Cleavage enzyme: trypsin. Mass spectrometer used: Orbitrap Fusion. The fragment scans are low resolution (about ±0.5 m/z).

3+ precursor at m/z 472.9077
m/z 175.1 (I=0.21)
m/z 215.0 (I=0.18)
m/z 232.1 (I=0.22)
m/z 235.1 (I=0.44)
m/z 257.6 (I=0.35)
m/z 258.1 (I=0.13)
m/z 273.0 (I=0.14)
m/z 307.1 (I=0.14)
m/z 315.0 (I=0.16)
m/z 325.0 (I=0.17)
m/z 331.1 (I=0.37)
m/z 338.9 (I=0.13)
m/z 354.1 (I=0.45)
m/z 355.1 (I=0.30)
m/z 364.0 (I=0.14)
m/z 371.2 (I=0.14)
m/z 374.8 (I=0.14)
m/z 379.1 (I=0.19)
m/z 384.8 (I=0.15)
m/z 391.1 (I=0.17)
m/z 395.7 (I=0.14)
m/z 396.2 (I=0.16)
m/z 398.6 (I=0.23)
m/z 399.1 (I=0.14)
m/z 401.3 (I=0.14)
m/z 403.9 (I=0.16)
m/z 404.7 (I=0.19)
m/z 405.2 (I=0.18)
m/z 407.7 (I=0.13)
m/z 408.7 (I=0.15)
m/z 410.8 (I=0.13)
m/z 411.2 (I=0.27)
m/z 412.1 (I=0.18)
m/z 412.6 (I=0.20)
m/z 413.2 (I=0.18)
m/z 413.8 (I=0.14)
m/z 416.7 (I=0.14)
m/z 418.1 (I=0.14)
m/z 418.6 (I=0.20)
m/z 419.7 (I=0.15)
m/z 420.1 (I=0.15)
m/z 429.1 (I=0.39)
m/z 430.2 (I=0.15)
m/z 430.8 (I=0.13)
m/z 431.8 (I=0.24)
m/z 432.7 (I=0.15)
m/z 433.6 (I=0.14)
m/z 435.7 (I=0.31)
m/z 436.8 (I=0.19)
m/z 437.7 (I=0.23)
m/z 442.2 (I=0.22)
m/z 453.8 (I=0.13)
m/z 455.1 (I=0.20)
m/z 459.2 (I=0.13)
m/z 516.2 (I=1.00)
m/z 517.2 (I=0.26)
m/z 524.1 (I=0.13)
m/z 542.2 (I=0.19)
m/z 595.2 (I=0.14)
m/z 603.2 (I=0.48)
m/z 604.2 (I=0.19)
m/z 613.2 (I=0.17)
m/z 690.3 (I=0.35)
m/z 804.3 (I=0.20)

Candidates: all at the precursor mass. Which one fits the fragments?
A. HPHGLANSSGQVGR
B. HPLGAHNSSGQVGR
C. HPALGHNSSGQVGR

Choose A, HPHGLANSSGQVGR.

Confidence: 99%
Fragment annotation: {"y1": 175.1, "y2-NH3 or b4++": 215.0, "y2": 232.1, "b2": 235.1, "b6++": 307.1, "y3": 331.1, "b3-H2O": 354.1, "b8++": 407.7, "b4-H2O": 411.2, "b4": 429.1, "b4 M+1": 430.2, "y4-NH3 or b9-H2O++": 442.2, "y4": 459.2, "y5": 516.2, "y5 M+1": 517.2, "b5": 542.2, "b6-H2O": 595.2, "y6": 603.2, "y6 M+1": 604.2, "y7": 690.3, "y8": 804.3}